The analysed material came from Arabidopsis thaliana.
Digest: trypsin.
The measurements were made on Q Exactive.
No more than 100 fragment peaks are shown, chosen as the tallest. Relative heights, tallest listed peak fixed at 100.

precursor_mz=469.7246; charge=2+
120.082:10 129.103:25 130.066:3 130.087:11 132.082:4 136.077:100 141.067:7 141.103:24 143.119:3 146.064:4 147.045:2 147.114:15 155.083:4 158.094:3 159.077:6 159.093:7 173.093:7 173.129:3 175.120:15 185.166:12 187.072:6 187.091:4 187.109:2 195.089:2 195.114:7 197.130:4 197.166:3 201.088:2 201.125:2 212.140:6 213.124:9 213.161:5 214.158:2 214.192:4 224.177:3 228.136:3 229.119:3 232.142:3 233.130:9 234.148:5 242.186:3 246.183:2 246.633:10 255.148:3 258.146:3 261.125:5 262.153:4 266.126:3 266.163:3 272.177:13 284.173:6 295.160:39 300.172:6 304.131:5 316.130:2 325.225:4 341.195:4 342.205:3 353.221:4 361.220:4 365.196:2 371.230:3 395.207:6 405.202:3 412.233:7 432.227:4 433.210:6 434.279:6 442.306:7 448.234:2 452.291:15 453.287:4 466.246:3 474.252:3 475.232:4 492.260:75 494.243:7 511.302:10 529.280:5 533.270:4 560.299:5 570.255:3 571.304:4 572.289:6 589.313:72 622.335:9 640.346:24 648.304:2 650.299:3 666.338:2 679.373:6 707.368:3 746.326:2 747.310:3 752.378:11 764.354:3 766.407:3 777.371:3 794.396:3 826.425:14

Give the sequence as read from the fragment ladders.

The precursor has m/z 469.7246 and charge 2+, which gives a neutral mass of 937.435 Da.

y fragments, read from the C-terminus, starting with one water and one proton (19.018):
y1 175.120: +156.102 = R
y2 232.142: +57.022 = G
y3 395.207: +163.065 = Y
y4 492.260: +97.053 = P
y5 589.313: +97.053 = P
y6 752.378: +163.065 = Y
How far from the last y ion to MH+? 186.06 = a gap, perhaps W, or A + D, or E + G

Partial sequence: [186.06 Da]YPPYGR.

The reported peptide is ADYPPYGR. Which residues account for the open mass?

Gap 186.06 -> AD (186.064)
Calculated mass 937.429 Da; observed 937.435 Da.

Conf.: 0.99
Interpreted peaks: y1 +R = 175.120, y2 +G = 232.142, y3 +Y = 395.207, y4 +P = 492.260, y4++ = 246.633, y5 +P = 589.313, y5++ = 295.160, y6 +Y = 752.378, b2 +AD = 187.072, y1-NH3 = 158.094, y4-H2O = 474.252, y4-NH3 = 475.232, y5-NH3 = 572.289, b7-H2O = 746.326, a2 = 159.077, int PP = 195.114, int YP-CO = 233.130, int YP = 261.125, Y immonium = 136.077